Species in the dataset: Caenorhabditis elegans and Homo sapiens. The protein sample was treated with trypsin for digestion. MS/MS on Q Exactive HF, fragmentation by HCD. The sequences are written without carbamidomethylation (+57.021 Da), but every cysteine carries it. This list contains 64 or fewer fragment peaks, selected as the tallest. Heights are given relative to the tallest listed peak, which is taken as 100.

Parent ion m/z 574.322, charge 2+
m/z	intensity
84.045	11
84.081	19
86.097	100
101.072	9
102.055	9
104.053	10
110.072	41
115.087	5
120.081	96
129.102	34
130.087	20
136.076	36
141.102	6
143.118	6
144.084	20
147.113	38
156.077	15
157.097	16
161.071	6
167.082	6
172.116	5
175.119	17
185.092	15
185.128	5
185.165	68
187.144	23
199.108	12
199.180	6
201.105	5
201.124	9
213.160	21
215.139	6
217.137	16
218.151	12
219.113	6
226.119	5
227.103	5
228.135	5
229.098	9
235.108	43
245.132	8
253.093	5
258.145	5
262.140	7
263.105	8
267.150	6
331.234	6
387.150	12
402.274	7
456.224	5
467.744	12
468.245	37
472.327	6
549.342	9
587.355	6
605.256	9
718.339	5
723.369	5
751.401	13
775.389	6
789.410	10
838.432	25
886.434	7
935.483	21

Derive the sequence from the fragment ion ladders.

The precursor ion (m/z 574.322, charge 2+) has a neutral mass of 1146.629 Da.

y series, read from the C-terminus, starting from water plus a proton (19.018):
y1 147.113: +128.095 = K
y2 218.151: +71.038 = A
y3 331.234: +113.083 = L/I
y4 402.274: +71.040 = A
y5 549.342: +147.068 = F
y7 751.401: +202.059 = a gap that could be A + M, or D + S
y8 838.432: +87.031 = S
y9 935.483: +97.051 = P
Step from the final y ion to the whole peptide (MH+): 212.15 = a gap that could be L/I + V

Putting the steps together: <212.15>PS<202.059>FALAK. This is not a full sequence. Leu and Ile weigh the same, so both are written L.

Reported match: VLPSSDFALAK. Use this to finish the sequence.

212.15: VL, 212.152 by calculation
202.059: SD, 202.059 by calculation
Total: 1146.628 Da calculated, 1146.629 Da from the precursor.

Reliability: 0.99
Matched peaks:
ion	m/z
imm. K-NH3	84.081
imm. L/I	86.097
imm. F	120.081
y1-H2O	129.102
y1-NH3	130.087
y1	147.113
PS-CO internal	157.097
PS-H2O internal	167.082
PS internal	185.092
AL internal	185.128
a2	185.165
y2-NH3	201.124
b2	213.160
y2	218.151
FA internal	219.113
DF-CO internal	235.108
DF internal	263.105
y3	331.234
PSSD internal	387.150
y4	402.274
y9++	468.245
y5	549.342
PSSDFA internal	605.256
y7	751.401
y8	838.432
y9	935.483